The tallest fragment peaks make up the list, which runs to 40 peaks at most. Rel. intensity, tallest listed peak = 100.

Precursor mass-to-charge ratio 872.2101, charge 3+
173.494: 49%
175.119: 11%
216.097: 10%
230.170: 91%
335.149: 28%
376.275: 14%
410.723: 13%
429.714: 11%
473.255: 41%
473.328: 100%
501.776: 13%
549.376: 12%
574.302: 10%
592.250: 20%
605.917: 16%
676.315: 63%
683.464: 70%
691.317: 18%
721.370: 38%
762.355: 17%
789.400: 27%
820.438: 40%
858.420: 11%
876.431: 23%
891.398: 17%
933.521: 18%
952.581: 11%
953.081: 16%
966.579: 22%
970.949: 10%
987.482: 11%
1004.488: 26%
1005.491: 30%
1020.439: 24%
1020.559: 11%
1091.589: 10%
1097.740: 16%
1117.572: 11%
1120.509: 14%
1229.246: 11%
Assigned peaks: {"y1": 376.275, "y2": 473.328, "y4": 683.464, "y6": 1097.740, "y6++": 549.376, "y7++": 605.917, "b3": 473.255, "b4": 574.302, "b5": 721.370, "b6": 820.438, "b7": 933.521, "b8": 1020.559, "b9": 1091.589, "b15++": 966.579, "tag ion": 230.170}
Interpretation: (+229.16)-AGDTFVLSAISILGK(+229.16)PLPK(+229.16) (firm, 99%)
Mods: a TMT 6/10/11-plex tag on the N-terminus, a TMT 6/10/11-plex tag on K15 and a TMT 6/10/11-plex tag on K19 | Molecular formula: C114[13C]12H211N24[15N]3O31 | Calculated monoisotopic mass: 2613.6078 Da | Precursor error: +0.3 ppm | Backbone bonds with an ion: 12 of 18 | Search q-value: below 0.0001 | Precursor neutral mass: 2613.608 Da | Residues whose order the peaks leave open: A1-D3, I10-I12, G14-K15, P16-L17

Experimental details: Sample source (organism): Sus scrofa domesticus. Experimental condition: strain: Large White; material: myocardial tissue. Peptides were generated by digestion with trypsin. Acquired on Orbitrap Fusion with HCD.